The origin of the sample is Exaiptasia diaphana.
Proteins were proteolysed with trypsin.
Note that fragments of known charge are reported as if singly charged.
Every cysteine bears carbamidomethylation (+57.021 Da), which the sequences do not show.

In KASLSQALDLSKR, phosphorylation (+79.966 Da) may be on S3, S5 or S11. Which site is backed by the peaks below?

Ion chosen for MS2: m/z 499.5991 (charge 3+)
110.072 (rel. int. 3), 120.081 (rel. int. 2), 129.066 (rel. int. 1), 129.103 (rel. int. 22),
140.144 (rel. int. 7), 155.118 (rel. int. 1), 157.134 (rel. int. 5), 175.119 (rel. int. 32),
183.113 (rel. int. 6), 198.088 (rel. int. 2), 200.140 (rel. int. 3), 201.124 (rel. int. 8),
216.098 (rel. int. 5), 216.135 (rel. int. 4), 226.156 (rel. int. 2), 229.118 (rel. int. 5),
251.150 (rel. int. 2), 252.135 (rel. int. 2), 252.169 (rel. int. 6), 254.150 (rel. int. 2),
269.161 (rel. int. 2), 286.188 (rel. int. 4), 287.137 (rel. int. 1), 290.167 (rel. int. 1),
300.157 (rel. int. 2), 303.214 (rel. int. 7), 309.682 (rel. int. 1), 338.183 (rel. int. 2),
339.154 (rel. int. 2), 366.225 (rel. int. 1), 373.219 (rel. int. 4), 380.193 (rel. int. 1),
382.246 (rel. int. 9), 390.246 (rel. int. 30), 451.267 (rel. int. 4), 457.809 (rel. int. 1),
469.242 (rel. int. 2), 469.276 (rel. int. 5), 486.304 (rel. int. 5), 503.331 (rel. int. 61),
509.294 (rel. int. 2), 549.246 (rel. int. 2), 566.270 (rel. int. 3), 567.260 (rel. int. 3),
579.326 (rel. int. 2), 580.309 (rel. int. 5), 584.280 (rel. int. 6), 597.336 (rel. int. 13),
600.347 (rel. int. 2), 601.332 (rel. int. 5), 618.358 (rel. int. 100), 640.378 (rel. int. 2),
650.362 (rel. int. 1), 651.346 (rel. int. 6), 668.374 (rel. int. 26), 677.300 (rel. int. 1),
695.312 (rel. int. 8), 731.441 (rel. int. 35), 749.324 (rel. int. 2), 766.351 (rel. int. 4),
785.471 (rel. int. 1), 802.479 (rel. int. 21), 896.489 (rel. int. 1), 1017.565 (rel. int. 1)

The modification is placed on S3, which gives KAS(ph)LSQALDLSKR. Supporting ion data: y9++ at 509.294 and y9+ at 1017.565. Fit: S3, not S5. Ion(s) y4+ at 503.331, y5+ at 618.358 and y6+ at 731.441: match for S3, no match for S11.

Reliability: 0.99
Ions assigned: 175.12 y1+, 183.11 b2-NH3+, 198.09 int(SQ-H2O), 200.14 b2+, 201.12 int(LS), 216.10 int(SQ), 216.14 int(SK), 229.12 int(LD), 252.17 y4++, 269.16 b3-H3PO4+, 286.19 y2-NH3+, 287.14 int(SQA), 300.16 int(ALD), 303.21 y2+, 309.68 y5++, 339.15 b6-H2O++, 366.23 y6++, 373.22 y3-NH3+, 382.25 b4-H3PO4+, 390.25 y3+, 469.28 b5-H3PO4+, 486.30 y4-NH3+, 503.33 y4+, 509.29 y9++, 549.25 b5-H2O+, 567.26 b5+, 597.34 b6-H3PO4+, 600.35 y5-H2O+, 601.33 y5-NH3+, 618.36 y5+, 668.37 b7-H3PO4+, 677.30 b6-H2O+, 695.31 b6+, 731.44 y6+, 749.32 b7-NH3+, 766.35 b7+, 802.48 y7+, 896.49 b9-H3PO4+, 1017.57 y9+